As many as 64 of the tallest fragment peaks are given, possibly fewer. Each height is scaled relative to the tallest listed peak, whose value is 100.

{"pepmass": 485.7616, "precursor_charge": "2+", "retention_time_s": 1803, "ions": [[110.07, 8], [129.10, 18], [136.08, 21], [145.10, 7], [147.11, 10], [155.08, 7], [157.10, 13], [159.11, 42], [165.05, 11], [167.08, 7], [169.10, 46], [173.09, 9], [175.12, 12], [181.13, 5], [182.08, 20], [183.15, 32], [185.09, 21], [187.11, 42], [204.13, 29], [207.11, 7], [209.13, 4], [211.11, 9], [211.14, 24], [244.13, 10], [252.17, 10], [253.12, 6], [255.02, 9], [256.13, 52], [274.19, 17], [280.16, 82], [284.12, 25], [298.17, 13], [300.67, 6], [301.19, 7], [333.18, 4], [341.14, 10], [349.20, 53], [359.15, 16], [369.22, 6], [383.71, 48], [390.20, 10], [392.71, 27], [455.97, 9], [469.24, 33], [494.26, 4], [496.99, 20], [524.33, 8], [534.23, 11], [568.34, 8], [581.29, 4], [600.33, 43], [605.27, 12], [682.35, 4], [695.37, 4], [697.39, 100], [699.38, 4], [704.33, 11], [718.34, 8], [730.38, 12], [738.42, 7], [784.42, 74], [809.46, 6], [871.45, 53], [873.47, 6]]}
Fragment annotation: 697.39 y7, 280.16 int. SPL-H2O, 784.42 y8, 871.45 y9, 349.20 y7++, 256.13 b3-H2O, 383.71 y8-H2O++, 169.10 b2-H2O, 600.33 y6, 159.11 a2, 187.11 b2, 469.24 y5-H2O, 183.15 int. PL-CO, 204.13 y2, 392.71 y8++, 284.12 int. PGE, 211.14 int. PL, 185.09 int. SP, 129.10 y1-H2O, 298.17 int. SPL, 157.10 int. SP-CO, 390.20 y4, 244.13 y5++, 147.11 y1, 341.14 int. PGEG, 155.08 int. PG, 167.08 int. SP-H2O, 300.67 y6++, 494.26 int. PLPGE, 333.18 y3
Assignment: VSSPLPGEGK 99%
Modified residues: none; Theoretical neutral mass: 969.5131 Da; Matched intensity: 75%; Organism: Homo sapiens; Residues whose order the peaks leave open: none

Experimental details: The sample was prepared from Homo sapiens. Dissociation method: HCD.